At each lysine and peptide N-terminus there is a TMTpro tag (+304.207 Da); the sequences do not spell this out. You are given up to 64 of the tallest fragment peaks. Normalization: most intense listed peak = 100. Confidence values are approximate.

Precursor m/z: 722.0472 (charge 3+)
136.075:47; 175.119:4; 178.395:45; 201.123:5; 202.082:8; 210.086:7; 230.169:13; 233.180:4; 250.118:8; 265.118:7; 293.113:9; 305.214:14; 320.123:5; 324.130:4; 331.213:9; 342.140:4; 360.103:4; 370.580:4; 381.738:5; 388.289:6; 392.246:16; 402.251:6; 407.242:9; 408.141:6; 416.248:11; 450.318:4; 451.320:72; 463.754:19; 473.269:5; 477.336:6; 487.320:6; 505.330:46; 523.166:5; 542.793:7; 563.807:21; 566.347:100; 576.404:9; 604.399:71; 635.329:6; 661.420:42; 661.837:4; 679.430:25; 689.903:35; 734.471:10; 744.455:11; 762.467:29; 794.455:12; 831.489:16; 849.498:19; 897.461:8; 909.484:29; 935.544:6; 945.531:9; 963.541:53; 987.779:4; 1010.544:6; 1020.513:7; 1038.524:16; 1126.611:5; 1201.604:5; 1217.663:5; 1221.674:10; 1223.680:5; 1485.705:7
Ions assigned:
451.32 → y1
566.35 → y2
679.43 → y3
794.46 → y4
909.48 → y5
1038.52 → y6
392.25 → b1
505.33 → b2
604.40 → b3
661.42 → b4
762.47 → b5
849.50 → b6
963.54 → b7
1126.61 → b8
1485.71 → b11
331.21 → y3-H2O^2
1020.51 → y6-H2O
487.32 → b2-H2O
744.46 → b5-H2O
831.49 → b6-H2O
945.53 → b7-H2O
477.34 → a2
576.40 → a3
734.47 → a5
935.54 → a7
202.08 → int(SN)
265.12 → int(YE-CO)
293.11 → int(YE)
360.10 → int(EDD)
408.14 → int(YED)
523.17 → int(YEDD)
136.08 → imm Y
305.21 → whole tag
Possible identities:
1. SLVGTSNYEDDLDK (prob. 0.99)
Modified residues: only the fixed ones
Theoretical neutral mass: 2163.1192 Da
Bonds covered: 13 of 13
Neutral mass: 2163.120 Da

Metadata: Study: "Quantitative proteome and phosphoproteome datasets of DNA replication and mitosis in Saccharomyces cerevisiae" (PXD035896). The material is from Saccharomyces cerevisiae. Recorded for this sample: strain: W303; material: cells; genotype: wild type; medium: YEPD (yeast extract, peptone, glucose); method: TMT isobaric labelling. Proteins were subjected to digestion with trypsin. Dissociation method: HCD.